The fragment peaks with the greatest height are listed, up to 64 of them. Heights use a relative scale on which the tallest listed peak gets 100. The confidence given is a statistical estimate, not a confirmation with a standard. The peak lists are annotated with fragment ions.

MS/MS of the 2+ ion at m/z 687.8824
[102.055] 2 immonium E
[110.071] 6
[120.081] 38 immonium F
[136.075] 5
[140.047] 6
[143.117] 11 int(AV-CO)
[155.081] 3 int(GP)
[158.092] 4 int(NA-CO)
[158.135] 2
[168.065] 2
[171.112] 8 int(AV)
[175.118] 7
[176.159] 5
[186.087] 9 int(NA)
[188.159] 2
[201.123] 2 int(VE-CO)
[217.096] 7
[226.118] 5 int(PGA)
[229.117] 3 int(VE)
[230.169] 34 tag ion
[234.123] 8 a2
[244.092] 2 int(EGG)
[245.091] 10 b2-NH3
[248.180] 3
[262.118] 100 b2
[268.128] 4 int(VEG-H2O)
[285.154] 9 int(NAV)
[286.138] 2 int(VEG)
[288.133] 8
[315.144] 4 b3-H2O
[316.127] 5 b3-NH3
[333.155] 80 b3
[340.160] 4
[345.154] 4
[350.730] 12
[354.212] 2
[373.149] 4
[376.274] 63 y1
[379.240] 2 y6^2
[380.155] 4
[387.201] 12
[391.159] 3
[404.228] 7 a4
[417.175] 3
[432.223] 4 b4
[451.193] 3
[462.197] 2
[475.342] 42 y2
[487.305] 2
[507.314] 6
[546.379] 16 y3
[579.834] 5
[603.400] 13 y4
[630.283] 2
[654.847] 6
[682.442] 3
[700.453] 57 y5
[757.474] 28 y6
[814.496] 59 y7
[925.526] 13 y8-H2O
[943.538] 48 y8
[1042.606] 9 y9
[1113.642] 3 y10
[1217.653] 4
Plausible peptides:
1. FNAVEGGPGAVK[TMT6plex] (confident, 99%)
Modified residues: a TMT 6/10/11-plex tag on K12; Elemental formula: C59[13C]4H100N15[15N]O18; Monoisotopic mass: 1373.7506 Da; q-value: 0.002; Protein: Calponin-homology (CH) domain-containing protein (NEMVEDRAFT_v1g239614, A7RNL3); Position in protein: 2054-2065; Order not fixed by the main ion series: F1-N2

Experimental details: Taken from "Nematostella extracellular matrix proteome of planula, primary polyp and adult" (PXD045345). Sample origin: Nematostella vectensis. The sample: material: decellularized mesoglea (extracellular matrix). The protein sample was treated with trypsin for digestion. The instrument used was Q Exactive.